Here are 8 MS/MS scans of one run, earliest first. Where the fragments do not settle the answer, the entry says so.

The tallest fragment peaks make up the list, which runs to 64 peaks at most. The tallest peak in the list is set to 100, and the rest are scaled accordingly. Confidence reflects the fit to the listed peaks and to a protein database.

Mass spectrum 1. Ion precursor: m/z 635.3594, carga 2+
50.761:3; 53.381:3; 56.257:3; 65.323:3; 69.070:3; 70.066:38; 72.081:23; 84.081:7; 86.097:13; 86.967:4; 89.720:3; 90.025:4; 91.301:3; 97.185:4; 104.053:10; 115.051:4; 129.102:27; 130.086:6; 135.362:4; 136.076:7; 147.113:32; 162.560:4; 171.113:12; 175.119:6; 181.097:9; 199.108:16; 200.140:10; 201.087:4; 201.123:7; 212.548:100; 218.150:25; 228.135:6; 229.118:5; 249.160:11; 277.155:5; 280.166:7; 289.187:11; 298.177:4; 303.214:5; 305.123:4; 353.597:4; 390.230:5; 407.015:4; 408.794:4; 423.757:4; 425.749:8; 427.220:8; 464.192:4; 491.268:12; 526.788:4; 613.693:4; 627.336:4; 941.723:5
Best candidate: no confident match

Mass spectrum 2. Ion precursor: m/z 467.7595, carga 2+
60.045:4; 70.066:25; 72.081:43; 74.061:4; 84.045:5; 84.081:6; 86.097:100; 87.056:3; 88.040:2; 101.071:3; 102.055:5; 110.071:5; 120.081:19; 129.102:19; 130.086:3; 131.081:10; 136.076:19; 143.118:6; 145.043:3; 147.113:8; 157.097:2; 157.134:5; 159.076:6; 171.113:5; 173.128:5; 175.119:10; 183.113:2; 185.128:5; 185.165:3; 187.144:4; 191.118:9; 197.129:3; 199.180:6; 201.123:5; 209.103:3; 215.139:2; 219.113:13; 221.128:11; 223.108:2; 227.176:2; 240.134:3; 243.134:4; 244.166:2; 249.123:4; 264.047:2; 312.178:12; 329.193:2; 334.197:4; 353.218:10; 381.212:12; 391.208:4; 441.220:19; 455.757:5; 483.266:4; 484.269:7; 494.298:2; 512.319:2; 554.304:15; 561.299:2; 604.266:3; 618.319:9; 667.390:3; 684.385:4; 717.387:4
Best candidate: unidentified

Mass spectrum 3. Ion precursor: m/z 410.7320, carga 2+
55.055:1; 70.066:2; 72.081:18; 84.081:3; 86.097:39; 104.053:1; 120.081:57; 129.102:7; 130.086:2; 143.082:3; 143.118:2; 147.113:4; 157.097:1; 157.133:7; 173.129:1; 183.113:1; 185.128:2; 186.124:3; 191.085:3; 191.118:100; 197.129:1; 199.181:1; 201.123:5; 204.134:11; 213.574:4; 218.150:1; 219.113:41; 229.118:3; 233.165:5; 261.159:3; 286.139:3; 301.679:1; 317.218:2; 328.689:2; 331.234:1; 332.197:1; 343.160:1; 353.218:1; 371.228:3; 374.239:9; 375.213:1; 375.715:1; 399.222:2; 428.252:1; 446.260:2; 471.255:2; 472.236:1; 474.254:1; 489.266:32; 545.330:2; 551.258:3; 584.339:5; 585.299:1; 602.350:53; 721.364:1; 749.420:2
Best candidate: no confident match

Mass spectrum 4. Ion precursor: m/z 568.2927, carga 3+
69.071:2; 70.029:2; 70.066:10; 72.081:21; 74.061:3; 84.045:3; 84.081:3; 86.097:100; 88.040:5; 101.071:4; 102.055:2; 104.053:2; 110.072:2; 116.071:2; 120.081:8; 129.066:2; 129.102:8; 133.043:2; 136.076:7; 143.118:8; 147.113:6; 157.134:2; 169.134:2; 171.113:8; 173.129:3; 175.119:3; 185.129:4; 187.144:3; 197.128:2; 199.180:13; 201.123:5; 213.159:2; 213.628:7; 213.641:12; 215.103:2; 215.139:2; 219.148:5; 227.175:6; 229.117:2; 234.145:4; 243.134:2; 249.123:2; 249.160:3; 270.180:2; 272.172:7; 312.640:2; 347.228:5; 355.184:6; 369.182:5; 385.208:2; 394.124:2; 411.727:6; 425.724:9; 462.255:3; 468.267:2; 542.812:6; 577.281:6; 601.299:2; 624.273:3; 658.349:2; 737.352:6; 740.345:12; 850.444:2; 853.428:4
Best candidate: not identified

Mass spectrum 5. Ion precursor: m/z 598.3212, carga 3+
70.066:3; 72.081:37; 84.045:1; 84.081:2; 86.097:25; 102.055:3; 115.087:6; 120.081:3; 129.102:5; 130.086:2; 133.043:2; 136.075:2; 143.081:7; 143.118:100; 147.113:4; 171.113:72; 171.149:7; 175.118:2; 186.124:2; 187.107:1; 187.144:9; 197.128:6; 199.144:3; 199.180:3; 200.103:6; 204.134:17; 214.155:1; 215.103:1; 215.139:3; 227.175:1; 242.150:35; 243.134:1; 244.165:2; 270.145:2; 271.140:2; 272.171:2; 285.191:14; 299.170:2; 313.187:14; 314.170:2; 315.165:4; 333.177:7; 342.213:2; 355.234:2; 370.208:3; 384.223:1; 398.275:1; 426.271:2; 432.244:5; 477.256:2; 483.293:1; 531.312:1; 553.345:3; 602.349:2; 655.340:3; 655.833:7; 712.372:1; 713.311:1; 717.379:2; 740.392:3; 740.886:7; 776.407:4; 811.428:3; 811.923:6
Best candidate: no peptide assigned
A peptide near this m/z would explain some peaks: AVAAGILQDVHDAVVEGK [z=3] - y1 147.113, b2 171.113, y2 204.134, b3 242.150, b4 313.187, y3 333.177, b5 370.208, y4 432.244, b6 483.293, y5 531.312, y6 602.349, y7 717.379

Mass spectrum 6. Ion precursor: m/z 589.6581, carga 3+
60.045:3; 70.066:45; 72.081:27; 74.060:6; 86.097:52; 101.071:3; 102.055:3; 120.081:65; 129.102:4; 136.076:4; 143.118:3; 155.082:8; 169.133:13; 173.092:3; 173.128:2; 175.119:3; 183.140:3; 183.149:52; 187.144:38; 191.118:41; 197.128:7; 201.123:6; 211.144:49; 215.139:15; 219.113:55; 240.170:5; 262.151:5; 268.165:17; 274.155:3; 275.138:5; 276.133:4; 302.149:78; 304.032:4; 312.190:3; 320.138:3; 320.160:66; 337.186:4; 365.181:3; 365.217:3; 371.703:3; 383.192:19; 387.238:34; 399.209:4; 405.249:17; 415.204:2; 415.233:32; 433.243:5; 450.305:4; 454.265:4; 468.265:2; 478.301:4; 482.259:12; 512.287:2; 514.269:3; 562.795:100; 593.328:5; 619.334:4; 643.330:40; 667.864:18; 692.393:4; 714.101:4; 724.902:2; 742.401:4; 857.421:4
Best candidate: no confident match

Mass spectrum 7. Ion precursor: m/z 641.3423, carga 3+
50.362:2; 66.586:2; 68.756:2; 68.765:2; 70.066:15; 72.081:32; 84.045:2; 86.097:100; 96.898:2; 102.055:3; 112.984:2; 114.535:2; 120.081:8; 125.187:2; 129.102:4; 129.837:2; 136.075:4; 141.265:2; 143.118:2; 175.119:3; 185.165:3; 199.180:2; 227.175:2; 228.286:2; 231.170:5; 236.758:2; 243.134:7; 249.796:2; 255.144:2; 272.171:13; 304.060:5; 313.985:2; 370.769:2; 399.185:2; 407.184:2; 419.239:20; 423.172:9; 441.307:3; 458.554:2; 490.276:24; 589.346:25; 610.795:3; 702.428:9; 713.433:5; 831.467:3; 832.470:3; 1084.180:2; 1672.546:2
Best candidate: unknown

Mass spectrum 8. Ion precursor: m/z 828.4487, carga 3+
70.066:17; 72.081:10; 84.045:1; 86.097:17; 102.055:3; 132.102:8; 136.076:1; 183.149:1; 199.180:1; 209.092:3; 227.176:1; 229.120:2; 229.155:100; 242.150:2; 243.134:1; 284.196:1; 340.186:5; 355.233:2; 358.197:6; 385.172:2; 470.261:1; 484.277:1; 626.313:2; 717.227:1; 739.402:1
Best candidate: unidentified

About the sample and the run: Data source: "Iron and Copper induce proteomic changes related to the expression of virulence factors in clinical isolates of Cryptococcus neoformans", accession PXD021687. Species: Cryptococcus neoformans VNI. The sample: strain: clinical isolate 2807 (VNI); material: cytoplasmic protein extract of yeast cells; medium: minimal medium. Digestion enzyme: trypsin. Note that the instrument was Q Exactive HF.